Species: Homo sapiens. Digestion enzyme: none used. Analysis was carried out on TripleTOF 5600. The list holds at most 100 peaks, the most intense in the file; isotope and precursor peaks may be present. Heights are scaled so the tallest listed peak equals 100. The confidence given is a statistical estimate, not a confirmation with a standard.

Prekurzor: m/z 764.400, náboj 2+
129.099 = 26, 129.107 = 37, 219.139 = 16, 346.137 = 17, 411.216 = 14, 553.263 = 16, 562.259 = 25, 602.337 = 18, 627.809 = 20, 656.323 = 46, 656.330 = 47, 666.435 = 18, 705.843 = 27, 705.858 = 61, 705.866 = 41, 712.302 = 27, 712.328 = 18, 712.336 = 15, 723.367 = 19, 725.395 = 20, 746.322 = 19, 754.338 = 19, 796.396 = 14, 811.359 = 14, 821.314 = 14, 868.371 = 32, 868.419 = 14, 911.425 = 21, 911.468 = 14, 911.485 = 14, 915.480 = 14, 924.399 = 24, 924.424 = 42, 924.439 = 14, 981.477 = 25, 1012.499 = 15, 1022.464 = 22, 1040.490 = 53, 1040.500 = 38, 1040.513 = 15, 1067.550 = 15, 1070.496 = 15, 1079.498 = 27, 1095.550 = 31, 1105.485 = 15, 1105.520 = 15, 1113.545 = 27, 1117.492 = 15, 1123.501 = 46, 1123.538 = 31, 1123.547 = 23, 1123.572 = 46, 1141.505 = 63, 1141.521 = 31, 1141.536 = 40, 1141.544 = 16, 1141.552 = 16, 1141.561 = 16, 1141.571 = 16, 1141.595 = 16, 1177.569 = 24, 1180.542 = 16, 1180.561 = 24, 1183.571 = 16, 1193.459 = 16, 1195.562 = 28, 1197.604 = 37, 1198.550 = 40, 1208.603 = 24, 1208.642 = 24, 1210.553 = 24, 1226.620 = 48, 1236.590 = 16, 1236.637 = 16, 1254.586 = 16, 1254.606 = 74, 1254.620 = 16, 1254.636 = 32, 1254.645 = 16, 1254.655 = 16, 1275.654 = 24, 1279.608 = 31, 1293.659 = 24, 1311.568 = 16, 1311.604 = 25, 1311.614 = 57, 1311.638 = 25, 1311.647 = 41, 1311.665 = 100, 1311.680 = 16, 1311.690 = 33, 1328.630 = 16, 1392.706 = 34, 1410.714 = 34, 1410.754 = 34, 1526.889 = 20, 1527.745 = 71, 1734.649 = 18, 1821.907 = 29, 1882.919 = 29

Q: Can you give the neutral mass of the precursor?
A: 1526.785 Da, calculated as (m/z − 1.00728) × 2.

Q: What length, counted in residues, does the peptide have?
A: Residue count: 15.

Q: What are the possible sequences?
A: AKMLGHSADETIGVV (prob. 99%)

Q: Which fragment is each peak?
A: b11-H2O^2+ 562.259 | b12^2+ 627.809 | b13^2+ 656.323 | b14^2+ 705.858 | b7 725.395 | b8 796.396 | b9 911.425 | a10 1012.499 | b10-H2O 1022.464 | b10 1040.490 | a11 1113.545 | b11-H2O 1123.538 | b11 1141.536 | y12 1197.604 | a12 1226.620 | b12-H2O 1236.590 | b12 1254.620 | b13-H2O 1293.659 | b13 1311.638 | y13 1328.630 | b14-H2O 1392.706 | b14 1410.714

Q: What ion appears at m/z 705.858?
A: The m/z 705.858 peak is b14^2+, meaning the first 14 residues (AKMLGHSADETIGV), charge 2+.

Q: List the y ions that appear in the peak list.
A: y12 and y13.

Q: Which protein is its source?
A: E3 ubiquitin-protein ligase RNF213 (RNF213, Q63HN8), residues 4628 to 4642.